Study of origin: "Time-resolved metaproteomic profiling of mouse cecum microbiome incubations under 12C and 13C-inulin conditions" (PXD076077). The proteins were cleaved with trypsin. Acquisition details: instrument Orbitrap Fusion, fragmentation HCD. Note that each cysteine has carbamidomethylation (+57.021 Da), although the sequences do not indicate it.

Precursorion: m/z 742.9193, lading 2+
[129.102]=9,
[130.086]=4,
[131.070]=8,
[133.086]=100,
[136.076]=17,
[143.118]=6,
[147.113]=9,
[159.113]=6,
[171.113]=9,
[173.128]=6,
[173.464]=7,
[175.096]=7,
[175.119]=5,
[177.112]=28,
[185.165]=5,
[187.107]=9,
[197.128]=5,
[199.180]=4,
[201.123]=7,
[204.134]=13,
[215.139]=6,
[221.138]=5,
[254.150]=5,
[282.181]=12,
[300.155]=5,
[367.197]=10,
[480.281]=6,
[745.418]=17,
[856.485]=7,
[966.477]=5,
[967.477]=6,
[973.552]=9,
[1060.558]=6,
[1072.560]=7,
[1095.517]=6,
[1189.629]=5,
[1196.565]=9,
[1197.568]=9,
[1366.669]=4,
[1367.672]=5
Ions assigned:
y_1-18: 129.102
y_1-17: 130.086
y_1: 147.113
a_2: 159.113
b_2: 187.107
y_2-17: 201.123
b_3-18: 282.181
y_10: 1072.560
Interpretation: VSLLNADQEIALAK
Probability correct: 0.60
Measured neutral mass: 1483.824 Da